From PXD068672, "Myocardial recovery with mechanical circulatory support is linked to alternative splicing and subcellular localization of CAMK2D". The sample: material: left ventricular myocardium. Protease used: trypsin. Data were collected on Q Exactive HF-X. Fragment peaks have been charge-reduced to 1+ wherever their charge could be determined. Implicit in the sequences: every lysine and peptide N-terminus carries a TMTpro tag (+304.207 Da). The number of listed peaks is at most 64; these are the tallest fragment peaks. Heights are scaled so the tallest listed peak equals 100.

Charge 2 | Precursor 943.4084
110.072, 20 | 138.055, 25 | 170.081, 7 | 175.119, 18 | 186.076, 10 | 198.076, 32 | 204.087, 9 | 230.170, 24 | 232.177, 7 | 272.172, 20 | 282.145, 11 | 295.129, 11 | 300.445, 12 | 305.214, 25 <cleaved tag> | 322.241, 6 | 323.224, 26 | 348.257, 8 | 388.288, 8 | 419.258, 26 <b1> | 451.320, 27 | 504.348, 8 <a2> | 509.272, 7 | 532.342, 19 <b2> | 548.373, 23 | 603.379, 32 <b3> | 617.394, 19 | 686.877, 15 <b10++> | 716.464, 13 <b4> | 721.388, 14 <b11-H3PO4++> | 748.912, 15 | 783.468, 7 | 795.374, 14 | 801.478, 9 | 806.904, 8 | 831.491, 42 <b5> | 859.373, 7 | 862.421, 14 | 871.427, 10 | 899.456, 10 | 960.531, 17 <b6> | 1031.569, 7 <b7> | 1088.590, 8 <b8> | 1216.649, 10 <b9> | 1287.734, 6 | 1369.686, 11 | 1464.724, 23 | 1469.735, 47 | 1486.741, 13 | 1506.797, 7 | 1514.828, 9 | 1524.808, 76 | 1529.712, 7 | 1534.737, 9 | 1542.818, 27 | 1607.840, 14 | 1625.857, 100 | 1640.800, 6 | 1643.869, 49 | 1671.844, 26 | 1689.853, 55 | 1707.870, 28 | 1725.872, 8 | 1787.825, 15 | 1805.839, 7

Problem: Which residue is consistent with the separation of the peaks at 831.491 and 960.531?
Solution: For a gap of 129.040, the match is glutamate (E), with residue mass 129.043.

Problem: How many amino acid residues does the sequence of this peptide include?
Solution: Peptide length = 13 residues.

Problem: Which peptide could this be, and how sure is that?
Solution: {"NLALDEAGQRS(+79.97)T(+79.97)M(+15.99)": "99%"}

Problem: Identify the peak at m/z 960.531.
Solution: For m/z 960.531, the assignment is b6: the first 6 residues (NLALDE), charge 1+.

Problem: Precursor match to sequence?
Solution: m/z (calc) = 943.4080; error = +0.4 ppm.

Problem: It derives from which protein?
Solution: Plasma membrane ascorbate-dependent reductase CYBRD1 (CYBRD1, Q53TN4), residues 274 to 286.